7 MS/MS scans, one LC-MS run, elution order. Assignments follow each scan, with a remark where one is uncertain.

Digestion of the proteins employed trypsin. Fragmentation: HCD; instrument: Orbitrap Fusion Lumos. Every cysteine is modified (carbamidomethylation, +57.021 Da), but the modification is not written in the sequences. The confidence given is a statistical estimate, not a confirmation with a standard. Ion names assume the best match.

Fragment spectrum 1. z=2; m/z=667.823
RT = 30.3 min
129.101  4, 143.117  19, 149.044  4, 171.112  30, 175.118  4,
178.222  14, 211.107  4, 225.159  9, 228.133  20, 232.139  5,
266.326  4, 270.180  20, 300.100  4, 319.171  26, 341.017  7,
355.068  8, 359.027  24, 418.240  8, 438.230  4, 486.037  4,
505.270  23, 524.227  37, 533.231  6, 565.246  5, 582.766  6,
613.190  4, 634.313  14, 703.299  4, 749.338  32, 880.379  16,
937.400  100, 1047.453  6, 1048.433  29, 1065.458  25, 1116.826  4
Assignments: 143.117 is a2 | 171.112 is b2 | 175.118 is y1 | 228.133 is VQ internal | 232.139 is y2 | 270.180 is b3 | 319.171 is y3 | 418.240 is y4 | 438.230 is b5-NH3 | 505.270 is y5 | 524.227 is y10-H2O++ | 533.231 is y10++ | 582.766 is y11++ | 634.313 is y6 | 749.338 is y7 | 880.379 is y8 | 937.400 is y9 | 1047.453 is y10-H2O | 1048.433 is y10-NH3 | 1065.458 is y10
Best candidate: GLVQGMDESVSGR (99%)
Mods: none
Chemical formula: C53H91N17O21S
Explained intensity: 81%
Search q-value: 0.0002
Measured neutral mass: 1333.631 Da
Order taken from the database: G1-L2

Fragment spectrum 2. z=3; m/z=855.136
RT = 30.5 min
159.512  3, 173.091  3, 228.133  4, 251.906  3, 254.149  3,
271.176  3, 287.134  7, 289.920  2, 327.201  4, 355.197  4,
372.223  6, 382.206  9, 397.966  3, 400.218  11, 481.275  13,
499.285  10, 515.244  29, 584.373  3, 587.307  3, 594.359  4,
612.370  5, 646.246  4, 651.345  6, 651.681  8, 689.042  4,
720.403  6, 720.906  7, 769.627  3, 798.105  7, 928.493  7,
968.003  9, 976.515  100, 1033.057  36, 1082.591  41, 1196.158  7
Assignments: 173.091 is b2 | 228.133 is GGI internal | 287.134 is b4 | 327.201 is GGIV internal | 355.197 is EKP internal | 372.223 is a5 | 382.206 is b5-H2O | 400.218 is b5 | 481.275 is b6-H2O | 499.285 is b6 | 584.373 is a7 | 594.359 is b7-H2O | 612.370 is b7 | 720.403 is y14++ | 720.906 is y14++ M+1 | 968.003 is y20-NH3++ | 976.515 is y20++ | 1033.057 is y21++ | 1082.591 is y22++ | 1196.158 is y25++
Best candidate: TAGGIVLPGSAAEKPNRGEVVAVGTGR (60%)
Measured neutral mass: 2562.386 Da

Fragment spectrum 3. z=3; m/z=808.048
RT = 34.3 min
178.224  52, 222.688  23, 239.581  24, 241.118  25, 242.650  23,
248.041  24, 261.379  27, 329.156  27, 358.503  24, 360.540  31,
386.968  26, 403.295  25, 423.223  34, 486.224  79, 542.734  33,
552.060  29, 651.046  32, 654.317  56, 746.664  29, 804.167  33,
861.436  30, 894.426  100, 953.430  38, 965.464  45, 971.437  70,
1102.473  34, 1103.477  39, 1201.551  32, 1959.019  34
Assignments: 329.156 is b3 | 423.223 is y3 | 486.224 is b9++ | 542.734 is b10-H2O++ | 654.317 is b6 | 894.426 is y7 | 953.430 is b9-H2O | 965.464 is y8 | 971.437 is b9 | 1102.473 is b10 | 1103.477 is b10 M+1 | 1201.551 is b11
Best candidate: RGDPLDTDTMVGAQASQQQFEK (90%)
Mods: none
Chemical formula: C100H160N30O38S
Explained intensity: 55%
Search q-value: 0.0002
Measured neutral mass: 2421.122 Da
Order taken from the database: R1-D3, P4-D6, T7-T9, G12-Q14, S16-Q19, F20-K22

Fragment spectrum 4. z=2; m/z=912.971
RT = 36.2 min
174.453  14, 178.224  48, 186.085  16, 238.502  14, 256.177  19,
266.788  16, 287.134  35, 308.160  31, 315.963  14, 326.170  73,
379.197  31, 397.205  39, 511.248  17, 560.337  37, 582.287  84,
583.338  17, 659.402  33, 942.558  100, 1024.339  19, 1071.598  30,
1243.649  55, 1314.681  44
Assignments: 186.085 is AN internal | 287.134 is TAN internal | 308.160 is b3-H2O | 326.170 is b3 | 379.197 is b4-H2O | 397.205 is b4 | 511.248 is b5 | 560.337 is y5 | 582.287 is b6 | 659.402 is y6 | 942.558 is y9 | 1071.598 is y10 | 1243.649 is y12 | 1314.681 is y13
Best candidate: [Gln->pyro-Glu]-QITANAGDEPSVVADKVK (90%)
Mods: cyclisation to pyroglutamate on the N-terminus
Chemical formula: C78H129N21O29
Explained intensity: 80%
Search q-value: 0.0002
Measured neutral mass: 1823.927 Da
Order taken from the database: Q1-T3, G7-D8, P10-V12, A14-K18

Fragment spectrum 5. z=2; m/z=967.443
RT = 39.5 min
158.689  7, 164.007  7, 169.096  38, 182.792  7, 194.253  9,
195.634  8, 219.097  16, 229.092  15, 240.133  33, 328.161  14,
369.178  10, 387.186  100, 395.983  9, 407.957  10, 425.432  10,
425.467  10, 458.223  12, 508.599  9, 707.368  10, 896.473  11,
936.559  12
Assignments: 169.096 is AP internal | 219.097 is y2 | 229.092 is b2 | 240.133 is AAP internal | 328.161 is b3 | 369.178 is y4-H2O | 387.186 is y4 | 458.223 is y5
Best candidate: NNVAGGTEVYAEEAAAPAAE (90%)
Mods: none
Chemical formula: C81H124N22O33
Explained intensity: 66%
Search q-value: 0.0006
Measured neutral mass: 1932.871 Da
Order taken from the database: A4-A15, P17-A18, A19-E20

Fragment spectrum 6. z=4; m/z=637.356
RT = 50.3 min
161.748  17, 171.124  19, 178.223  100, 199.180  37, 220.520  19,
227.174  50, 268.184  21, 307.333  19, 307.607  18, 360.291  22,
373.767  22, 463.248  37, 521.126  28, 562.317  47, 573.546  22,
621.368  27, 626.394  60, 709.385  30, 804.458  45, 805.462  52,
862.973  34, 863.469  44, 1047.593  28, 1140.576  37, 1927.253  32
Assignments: 199.180 is a2 | 227.174 is b2 | 463.248 is y4 | 562.317 is y5 | 709.385 is y6 | 804.458 is y7-H2O | 805.462 is b15++ | 862.973 is b16++ | 863.469 is b16++ M+1
Best candidate: ILTDKIGEKVQLVGDDLFVTNTK (90%)
Mods: none
Chemical formula: C114H192N28O37
Explained intensity: 43%
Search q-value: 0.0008
Measured neutral mass: 2545.395 Da
Order taken from the database: T3-D15, T20-K23

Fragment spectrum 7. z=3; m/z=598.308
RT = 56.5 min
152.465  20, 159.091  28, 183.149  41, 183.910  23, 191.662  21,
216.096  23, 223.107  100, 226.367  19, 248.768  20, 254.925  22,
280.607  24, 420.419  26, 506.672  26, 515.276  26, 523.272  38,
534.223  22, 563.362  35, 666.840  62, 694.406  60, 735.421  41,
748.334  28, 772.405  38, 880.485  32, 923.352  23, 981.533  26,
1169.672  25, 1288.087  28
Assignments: 159.091 is imm(W) | 223.107 is a2 | 563.362 is y4 | 666.840 is y10++ | 694.406 is y5 | 880.485 is y6 | 981.533 is y7
Best candidate: SYPITSYTWMIFRK (90%)
Mods: none
Chemical formula: C86H125N19O21S
Explained intensity: 39%
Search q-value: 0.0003
Measured neutral mass: 1791.902 Da
Order taken from the database: S1-I4, T5-Y7, I11-K14